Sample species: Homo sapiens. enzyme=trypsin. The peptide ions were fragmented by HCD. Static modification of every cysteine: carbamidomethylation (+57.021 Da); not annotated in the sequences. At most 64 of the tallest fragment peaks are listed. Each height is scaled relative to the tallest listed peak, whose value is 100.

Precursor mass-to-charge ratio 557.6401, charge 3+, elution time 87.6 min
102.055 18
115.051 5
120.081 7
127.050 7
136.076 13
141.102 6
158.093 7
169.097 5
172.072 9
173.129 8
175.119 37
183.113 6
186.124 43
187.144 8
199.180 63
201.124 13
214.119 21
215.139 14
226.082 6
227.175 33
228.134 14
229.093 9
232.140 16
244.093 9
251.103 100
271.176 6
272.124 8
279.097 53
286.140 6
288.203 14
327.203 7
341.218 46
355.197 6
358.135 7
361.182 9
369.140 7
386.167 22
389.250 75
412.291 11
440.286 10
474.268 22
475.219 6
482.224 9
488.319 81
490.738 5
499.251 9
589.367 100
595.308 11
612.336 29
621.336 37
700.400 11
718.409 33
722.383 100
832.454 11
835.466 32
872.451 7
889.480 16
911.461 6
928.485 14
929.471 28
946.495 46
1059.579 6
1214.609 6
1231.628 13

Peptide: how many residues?
Residues: 16.

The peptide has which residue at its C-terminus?
R = arginine.

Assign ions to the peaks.
175.12,y_1
288.20,y_2
389.25,y_3
488.32,y_4
589.37,y_5
718.41,y_6
832.45,y_7
889.48,y_8
946.50,y_9
1059.58,y_10
1231.63,y_12
227.18,b_2
341.22,b_3
440.29,b_4
612.34,b_6
158.09,y_1-NH3
271.18,y_2-NH3
186.12,y_3-H2O 2+
700.40,y_6-H2O
872.45,y_8-NH3
928.49,y_9-H2O
929.47,y_9-NH3
1214.61,y_12-NH3
595.31,b_6-NH3
199.18,a_2
412.29,a_4
115.05,internal GG
172.07,internal GN
173.13,internal TV-CO
183.11,internal TV-H2O
187.14,internal TL-CO
201.12,internal TV
214.12,internal NV
215.14,internal TL
226.08,internal NE-H2O
228.13,internal LN
229.09,internal GGN
244.09,internal NE
272.12,internal VGD
286.14,internal GDI
327.20,internal LNV
358.14,internal GGNE
386.17,internal NVGD
102.06,imm. E

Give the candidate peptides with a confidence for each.
ILNVGDIGGNETVTLR
ID confidence: 99%

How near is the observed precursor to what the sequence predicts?
Expected m/z 557.6406; deviation -0.9 ppm.

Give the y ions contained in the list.
y1, y2, y3, y4, y5, y6, y7, y8, y9, y10 and y12.

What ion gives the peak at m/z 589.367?
m/z 589.367 = y_5; the last 5 residues (TVTLR), charge 1+.

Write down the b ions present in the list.
b2, b3, b4 and b6.